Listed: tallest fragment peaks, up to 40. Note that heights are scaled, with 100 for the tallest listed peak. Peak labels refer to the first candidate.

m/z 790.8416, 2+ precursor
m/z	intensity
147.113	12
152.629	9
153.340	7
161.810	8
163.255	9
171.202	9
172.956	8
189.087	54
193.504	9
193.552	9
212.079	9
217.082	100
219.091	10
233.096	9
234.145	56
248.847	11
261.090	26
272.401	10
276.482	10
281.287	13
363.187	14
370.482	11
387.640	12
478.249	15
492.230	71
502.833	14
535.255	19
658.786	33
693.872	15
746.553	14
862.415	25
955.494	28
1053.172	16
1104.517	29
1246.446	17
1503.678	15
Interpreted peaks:
| m/z | ion |
|---|---|
| 147.11 | y1 +K |
| 234.15 | y2 +S |
| 363.19 | y3 +E |
| 492.23 | y4 +E |
| 862.42 | y7 +EQI |
| 1104.52 | y9 +NQ |
| 217.08 | b2 +SE |
| 189.09 | a2 |
| 233.10 | int(EM-CO) |
| 261.09 | int(EM) |
Assignment: SEMENQEQIEESK
Probability correct: 99%
Alternative assignments: nothing close
Calculated monoisotopic mass: 1579.6672 Da
Precursor error: +0.9 ppm
Intensity explained: 54%
Cleavages seen: 7 of 12
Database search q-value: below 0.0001
Source protein: Protein disulfide-isomerase TMX3 (Tmx3, Q8BXZ1)
Position in protein: 418-430
Organism: Mus musculus
Residues whose order the peaks leave open: S1-E2, M3-E4, N5-Q6, E7-I9

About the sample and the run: In terms of species, the sample is from Mus musculus. Sample conditions: material: RNA pull-down eluate from differentiated neuronal cell lysate; extract: desthiobiotinylated RNA affinity purification. Protein digestion was performed with trypsin. Which instrument? Q Exactive HF. Fragment m/z values are singly charged equivalents where a charge could be assigned, and as recorded otherwise.